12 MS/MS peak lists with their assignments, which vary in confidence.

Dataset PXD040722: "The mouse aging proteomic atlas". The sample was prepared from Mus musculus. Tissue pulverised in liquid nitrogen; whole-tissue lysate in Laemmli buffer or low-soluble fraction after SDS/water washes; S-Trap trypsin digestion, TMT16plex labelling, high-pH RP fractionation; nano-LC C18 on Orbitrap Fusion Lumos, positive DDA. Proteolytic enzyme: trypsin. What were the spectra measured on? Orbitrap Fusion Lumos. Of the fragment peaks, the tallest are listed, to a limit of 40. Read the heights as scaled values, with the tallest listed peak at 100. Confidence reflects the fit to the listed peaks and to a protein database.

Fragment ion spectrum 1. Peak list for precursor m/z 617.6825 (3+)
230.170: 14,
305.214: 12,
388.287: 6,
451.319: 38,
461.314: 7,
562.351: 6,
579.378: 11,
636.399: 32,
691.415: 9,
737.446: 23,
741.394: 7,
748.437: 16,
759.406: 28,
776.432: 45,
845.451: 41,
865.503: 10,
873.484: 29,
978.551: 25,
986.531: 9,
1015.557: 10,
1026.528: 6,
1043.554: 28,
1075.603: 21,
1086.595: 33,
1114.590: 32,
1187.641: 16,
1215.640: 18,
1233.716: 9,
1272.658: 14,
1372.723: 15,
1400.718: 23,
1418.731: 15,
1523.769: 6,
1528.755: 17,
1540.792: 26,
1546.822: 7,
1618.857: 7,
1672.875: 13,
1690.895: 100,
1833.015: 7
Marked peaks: 451.319 y1, 579.378 y2, 636.399 y3, 737.446 y4, 865.503 y6, 978.551 y7, 1075.603 y8, 461.314 b1, 776.432 b5, 873.484 b6, 986.531 b7, 1043.554 b8, 1114.590 b9, 1215.640 b10, 1272.658 b11, 1400.718 b12, 562.351 y2-17, 759.406 b5-17, 1026.528 b8-17, 748.437 a5, 1015.557 a8, 1086.595 a9, 1187.641 a10, 1372.723 a12, 305.214 tag ion
Possible peptides:
#1 (tmtpro)-RGNSGPP(ox)GATGQK(tmtpro) | 0.90
PTMs: a TMTpro tag on the N-terminus, oxidation on P7 and a TMTpro tag on K13
Calculated mass: 1850.0256 Da
Matched intensity: 64%
Cleavages seen: 9 of 12
Source protein: Collagen alpha-3(VI) chain (Col6a3, E9PWQ3)

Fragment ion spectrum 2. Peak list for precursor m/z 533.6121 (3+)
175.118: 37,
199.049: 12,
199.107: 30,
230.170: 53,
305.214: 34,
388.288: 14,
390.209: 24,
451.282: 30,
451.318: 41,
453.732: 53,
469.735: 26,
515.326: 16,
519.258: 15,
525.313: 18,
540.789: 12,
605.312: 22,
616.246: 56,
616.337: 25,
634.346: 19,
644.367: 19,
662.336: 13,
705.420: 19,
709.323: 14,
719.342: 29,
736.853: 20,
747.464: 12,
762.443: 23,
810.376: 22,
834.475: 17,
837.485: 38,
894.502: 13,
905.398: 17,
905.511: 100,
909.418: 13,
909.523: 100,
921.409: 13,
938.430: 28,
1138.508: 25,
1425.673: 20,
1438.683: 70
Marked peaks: 175.118 y1, 390.209 y3, 519.258 y4, 709.323 y5, 810.376 y6, 938.430 y7, 1138.508 y9, 540.789 b6(2+), 605.312 b7(2+), 662.336 b8(2+), 921.409 y7-17, 515.326 b2-17, 644.367 b3-17, 305.214 tag ion
Possible peptides:
#1 (tmtpro)-RAEQTW(kyn)ENTR | 0.90
PTMs: a TMTpro tag on the N-terminus and oxidation to kynurenine on W6
Calculated mass: 1597.8133 Da
Matched intensity: 25%
Cleavages seen: 8 of 9
Source protein: Isoform 3 of Titin (Ttn, A2ASS6-3)

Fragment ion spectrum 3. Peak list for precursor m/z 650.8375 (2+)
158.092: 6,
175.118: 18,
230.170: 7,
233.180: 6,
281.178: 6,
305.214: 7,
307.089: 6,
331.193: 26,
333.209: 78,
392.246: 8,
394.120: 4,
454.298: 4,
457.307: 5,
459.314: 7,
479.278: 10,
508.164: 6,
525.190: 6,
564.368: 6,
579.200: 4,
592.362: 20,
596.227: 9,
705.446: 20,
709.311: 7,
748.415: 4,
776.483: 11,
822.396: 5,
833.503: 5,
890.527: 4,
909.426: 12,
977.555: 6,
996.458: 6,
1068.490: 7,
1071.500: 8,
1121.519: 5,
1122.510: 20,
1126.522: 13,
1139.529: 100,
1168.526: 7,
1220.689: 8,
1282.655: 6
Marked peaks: 175.118 y1, 525.190 y5, 596.227 y6, 709.311 y7, 822.396 y8, 909.426 y9, 392.246 b1, 479.278 b2, 592.362 b3, 705.446 b4, 776.483 b5, 833.503 b6, 890.527 b7, 977.555 b8, 158.092 y1-17, 307.089 y2-17, 394.120 y3-17, 508.164 y5-17, 579.200 y6-17, 564.368 a3, 305.214 tag ion
Possible peptides:
#1 [+304.2071]-SSILAGGSC[+45.9877]R | 0.90

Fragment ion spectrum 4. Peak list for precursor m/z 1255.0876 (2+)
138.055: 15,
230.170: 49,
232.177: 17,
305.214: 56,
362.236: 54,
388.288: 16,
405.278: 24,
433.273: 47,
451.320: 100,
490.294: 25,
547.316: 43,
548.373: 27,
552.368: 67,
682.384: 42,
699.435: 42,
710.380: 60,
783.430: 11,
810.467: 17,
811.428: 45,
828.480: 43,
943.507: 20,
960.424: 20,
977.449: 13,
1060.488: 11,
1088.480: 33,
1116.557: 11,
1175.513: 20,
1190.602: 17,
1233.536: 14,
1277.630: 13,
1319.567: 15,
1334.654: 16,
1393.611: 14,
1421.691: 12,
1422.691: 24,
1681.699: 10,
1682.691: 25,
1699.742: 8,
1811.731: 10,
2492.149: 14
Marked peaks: 451.320 y1, 552.368 y2, 699.435 y3, 828.480 y4, 943.507 y5, 1190.602 y7, 1277.630 y8, 1334.654 y9, 1421.691 y10, 362.236 b1, 433.273 b2, 490.294 b3, 547.316 b4, 710.380 b5, 811.428 b6, 960.424 b7, 1088.480 b8, 1175.513 b9, 1319.567 b11, 1681.699 b14, 810.467 y4-18, 1116.557 y6-17, 405.278 a2, 682.384 a5, 783.430 a6, 1060.488 a8, 305.214 tag ion
Possible peptides:
#1 [+304.2071]-GAGGYTC[+45.9877]QSGSGW[+3.9949]DEFTK[+304.2071] | 0.40
#2 anything else | 0.60

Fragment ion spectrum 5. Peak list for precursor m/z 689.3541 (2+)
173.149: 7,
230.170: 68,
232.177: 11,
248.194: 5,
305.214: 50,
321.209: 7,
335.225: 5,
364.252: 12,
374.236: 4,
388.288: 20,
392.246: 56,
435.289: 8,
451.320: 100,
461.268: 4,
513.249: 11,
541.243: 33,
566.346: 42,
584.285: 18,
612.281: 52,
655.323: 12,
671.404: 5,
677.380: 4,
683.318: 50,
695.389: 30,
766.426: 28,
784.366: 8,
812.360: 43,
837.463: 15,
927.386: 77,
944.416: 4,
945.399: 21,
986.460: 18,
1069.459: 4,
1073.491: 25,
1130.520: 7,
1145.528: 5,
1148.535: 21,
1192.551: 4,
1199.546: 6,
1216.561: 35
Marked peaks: 451.320 y1, 566.346 y2, 695.389 y3, 766.426 y4, 837.463 y5, 986.460 y6, 392.246 b1, 541.243 b2, 612.281 b3, 683.318 b4, 812.360 b5, 927.386 b6, 677.380 y3-18, 364.252 a1, 513.249 a2, 584.285 a3, 655.323 a4, 784.366 a5, 305.214 tag ion
Possible peptides:
#1 [+304.2071]-SC[+45.9877]AAEDK[+304.2071] | 0.90
Source protein: Glycine amidinotransferase, mitochondrial (Gatm, Q9D964)

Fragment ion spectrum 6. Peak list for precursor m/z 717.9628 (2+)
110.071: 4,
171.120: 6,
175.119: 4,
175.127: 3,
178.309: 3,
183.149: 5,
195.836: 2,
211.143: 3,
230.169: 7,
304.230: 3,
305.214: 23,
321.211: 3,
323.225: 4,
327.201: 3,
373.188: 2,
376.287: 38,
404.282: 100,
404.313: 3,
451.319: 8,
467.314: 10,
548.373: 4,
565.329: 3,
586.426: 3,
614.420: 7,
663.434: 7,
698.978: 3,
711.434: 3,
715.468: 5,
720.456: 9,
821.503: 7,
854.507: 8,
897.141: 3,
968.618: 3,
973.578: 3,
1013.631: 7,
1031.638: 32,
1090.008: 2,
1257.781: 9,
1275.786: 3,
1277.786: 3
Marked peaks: 451.319 y1, 663.434 y3, 720.456 y4, 821.503 y5, 1031.638 y7, 404.282 b1, 614.420 b3, 715.468 b4, 1013.631 y7-18, 376.287 a1, 586.426 a3, 183.149 int. PL-28, 211.143 int. PL, 305.214 tag ion
Possible peptides:
#1 (tmtpro)-VPLTGP(ox)VK(tmtpro) | 0.75
#2 anything else | 0.25

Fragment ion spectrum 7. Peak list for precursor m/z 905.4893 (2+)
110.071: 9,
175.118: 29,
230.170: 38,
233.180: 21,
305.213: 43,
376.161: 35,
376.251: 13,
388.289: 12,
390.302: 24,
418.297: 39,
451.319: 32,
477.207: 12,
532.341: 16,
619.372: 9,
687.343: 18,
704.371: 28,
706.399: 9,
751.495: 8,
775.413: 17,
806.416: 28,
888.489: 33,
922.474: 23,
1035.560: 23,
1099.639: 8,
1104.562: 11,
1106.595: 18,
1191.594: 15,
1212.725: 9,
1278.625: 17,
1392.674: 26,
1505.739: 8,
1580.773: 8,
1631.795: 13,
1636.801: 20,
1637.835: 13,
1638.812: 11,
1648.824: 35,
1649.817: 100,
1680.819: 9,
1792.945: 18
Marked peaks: 175.118 y1, 704.371 y5, 775.413 y6, 888.489 y7, 1104.562 y9, 1191.594 y10, 1278.625 y11, 1392.674 y12, 418.297 b1, 532.341 b2, 619.372 b3, 706.399 b4, 922.474 b6, 1035.560 b7, 1106.595 b8, 376.161 y2-17, 477.207 y3-17, 687.343 y5-17, 390.302 a1, 305.213 tag ion
Possible peptides:
#1 (tmtpro)-LNSSSELAPITW(diox)R | 0.90
PTMs: a TMTpro tag on the N-terminus and dioxidation on W12
Calculated mass: 1808.9593 Da
Matched intensity: 52%
Cleavages seen: 8 of 12
Source protein: Glycine dehydrogenase (decarboxylating), mitochondrial (Gldc, Q91W43)

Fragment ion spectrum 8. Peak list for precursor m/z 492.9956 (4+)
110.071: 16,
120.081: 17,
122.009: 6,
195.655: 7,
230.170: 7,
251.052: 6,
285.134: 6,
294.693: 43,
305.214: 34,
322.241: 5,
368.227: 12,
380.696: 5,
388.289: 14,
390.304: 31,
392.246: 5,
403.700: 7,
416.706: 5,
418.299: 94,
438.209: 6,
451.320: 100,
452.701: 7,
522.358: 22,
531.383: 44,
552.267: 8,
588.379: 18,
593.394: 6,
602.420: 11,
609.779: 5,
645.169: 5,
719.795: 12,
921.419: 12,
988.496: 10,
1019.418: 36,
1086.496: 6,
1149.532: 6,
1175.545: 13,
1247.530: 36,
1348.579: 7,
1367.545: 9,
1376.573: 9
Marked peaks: no ion series assigned
Possible peptides: no peptide assigned

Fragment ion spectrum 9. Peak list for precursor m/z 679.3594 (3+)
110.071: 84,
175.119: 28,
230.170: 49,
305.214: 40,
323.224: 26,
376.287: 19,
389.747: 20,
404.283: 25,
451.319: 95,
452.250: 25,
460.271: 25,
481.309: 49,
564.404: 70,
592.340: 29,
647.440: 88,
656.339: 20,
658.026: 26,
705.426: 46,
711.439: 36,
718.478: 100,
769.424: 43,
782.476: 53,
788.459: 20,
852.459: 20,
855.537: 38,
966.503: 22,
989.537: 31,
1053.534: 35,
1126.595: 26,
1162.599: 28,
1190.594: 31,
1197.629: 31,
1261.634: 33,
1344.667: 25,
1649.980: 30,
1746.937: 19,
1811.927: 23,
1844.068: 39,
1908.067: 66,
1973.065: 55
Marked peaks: 451.319 y1, 564.404 y2, 711.439 y3, 782.476 y4, 460.271 y5(2+), 647.440 y3-64, 718.478 y4-64, 855.537 y5-64, 989.537 y6-17, 658.026 precursor-64(3+), 110.071 imm(H), 305.214 tag ion
Possible peptides:
#1 (tmtpro)-M(diox)FGLMNSHAM(ox)LK(tmtpro) | 0.25
#2 (tmtpro)-MFGLM(diox)NSHAM(ox)LK(tmtpro) | 0.10
#3 anything else | 0.65
Localization is not certain.

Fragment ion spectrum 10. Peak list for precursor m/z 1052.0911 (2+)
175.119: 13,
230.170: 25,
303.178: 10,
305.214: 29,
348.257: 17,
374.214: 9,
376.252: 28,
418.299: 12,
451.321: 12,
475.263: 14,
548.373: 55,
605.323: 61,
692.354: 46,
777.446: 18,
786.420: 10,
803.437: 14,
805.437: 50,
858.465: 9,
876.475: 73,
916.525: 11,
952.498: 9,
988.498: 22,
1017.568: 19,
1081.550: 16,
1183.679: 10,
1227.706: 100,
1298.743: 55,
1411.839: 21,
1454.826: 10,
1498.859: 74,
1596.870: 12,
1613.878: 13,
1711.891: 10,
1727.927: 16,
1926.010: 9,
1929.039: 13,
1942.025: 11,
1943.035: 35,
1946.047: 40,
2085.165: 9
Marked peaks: 175.119 y1, 303.178 y3, 374.214 y4, 475.263 y5, 803.437 y8, 916.525 y9, 1017.568 y10, 1227.706 y12, 1298.743 y13, 1411.839 y14, 1498.859 y15, 1613.878 y16, 1727.927 y17, 376.252 b1, 605.323 b3, 692.354 b4, 805.437 b5, 876.475 b6, 1596.870 y16-17, 858.465 b6-18, 348.257 a1, 777.446 a5, 305.214 tag ion
Possible peptides:
#1 (tmtpro)-ANDSLAPITLNTITAAGR | 0.99
PTMs: a TMTpro tag on the N-terminus
Calculated mass: 2102.1656 Da
Matched intensity: 70%
Cleavages seen: 13 of 17
Source protein: Electron transfer flavoprotein subunit alpha, mitochondrial (Etfa, Q99LC5)

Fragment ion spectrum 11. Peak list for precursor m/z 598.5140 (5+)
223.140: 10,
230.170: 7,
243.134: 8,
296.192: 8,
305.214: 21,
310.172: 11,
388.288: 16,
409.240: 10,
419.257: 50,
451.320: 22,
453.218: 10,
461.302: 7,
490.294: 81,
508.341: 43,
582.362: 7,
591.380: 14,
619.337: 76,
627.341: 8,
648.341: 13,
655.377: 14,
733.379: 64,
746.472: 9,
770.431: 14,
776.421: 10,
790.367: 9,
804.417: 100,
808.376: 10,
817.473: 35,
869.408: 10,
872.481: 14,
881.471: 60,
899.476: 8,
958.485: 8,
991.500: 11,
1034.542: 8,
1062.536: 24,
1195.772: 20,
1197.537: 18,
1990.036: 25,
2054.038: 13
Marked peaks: no ion series assigned
Possible peptides: none found

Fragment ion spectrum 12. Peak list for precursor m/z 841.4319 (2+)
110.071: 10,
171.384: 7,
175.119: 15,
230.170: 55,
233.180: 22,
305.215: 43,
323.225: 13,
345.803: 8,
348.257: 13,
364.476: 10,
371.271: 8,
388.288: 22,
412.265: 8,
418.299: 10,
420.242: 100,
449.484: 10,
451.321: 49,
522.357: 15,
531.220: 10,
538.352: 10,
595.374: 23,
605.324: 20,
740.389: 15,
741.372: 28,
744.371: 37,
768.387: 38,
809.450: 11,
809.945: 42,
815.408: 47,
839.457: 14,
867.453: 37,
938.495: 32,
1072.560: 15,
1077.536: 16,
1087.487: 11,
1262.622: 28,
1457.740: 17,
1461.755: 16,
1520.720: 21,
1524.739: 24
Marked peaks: 451.321 y1, 538.352 y2, 595.374 y3, 744.371 y4, 815.408 y5, 1077.536 y7, 1262.622 y9, 420.242 b1, 605.324 b3, 768.387 b4, 867.453 b5, 938.495 b6, 1087.487 b7, 740.389 a4, 839.457 a5, 305.215 tag ion
Possible peptides:
#1 [+304.2071]-N[+0.9840]GQYVAC[+45.9877]GSK[+304.2071] | 0.90
Source protein: U3 small nucleolar RNA-associated protein 18 homolog (Utp18, Q5SSI6)